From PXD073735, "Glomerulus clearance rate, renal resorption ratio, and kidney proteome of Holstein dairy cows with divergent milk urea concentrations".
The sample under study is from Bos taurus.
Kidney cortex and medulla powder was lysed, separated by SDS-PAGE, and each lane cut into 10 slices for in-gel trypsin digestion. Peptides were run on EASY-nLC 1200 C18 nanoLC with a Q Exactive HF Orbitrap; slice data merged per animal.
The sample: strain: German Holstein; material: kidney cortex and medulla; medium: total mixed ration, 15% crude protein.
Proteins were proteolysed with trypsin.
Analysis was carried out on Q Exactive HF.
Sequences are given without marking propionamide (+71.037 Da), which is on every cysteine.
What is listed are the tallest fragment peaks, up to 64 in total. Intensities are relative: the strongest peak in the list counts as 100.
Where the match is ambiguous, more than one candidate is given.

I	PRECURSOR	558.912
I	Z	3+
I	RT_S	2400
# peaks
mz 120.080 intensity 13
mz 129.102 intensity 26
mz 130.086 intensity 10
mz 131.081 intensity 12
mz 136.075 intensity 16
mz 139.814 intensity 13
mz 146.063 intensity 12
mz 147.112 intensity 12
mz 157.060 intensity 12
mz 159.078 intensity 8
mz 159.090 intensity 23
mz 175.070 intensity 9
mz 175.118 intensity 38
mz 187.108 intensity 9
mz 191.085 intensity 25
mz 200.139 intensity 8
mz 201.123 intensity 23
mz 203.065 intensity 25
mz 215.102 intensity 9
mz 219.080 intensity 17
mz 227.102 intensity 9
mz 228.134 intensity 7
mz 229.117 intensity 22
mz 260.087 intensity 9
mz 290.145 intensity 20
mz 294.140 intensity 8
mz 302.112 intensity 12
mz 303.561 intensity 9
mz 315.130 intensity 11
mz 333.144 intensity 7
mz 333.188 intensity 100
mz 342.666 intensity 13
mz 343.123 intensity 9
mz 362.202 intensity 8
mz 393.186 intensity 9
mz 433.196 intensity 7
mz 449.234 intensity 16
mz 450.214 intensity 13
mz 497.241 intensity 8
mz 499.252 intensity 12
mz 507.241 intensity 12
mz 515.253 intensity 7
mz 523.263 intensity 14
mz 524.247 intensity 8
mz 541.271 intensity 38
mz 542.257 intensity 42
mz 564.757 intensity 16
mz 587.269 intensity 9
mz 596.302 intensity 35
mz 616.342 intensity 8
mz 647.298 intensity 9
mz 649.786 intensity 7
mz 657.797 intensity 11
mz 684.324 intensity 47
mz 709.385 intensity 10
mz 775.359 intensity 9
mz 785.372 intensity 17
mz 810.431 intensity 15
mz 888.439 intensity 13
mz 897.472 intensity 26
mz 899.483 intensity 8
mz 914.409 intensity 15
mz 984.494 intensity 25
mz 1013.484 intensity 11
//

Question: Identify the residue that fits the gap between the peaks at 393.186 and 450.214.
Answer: Gap: 57.028 | Match: glycine (G) | Residue mass: 57.021

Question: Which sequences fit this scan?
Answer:
1. SDGTWDVETPHGSMR 99%

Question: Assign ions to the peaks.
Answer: 684.324 is y6, 175.118 is y1, 203.065 is b2, 159.090 is immonium W, 785.372 is y7, 564.757 is y10^2, 914.409 is y8, 342.666 is y6^2, 450.214 is y4, 507.241 is y9^2, 1013.484 is y9, 657.797 is y11^2, 175.070 is a2, 260.087 is b3, 343.123 is b4-H2O, 587.269 is y5, 393.186 is y3, 294.140 is y5^2
Probably mixed in: MSSTIFSTGGK, 2+, precursor 558.27. Ions: 147.112 is y1, 219.080 is b2, 362.202 is y4, 449.234 is y5, 596.302 is y6, 709.385 is y7, 810.431 is y8, 984.494 is y10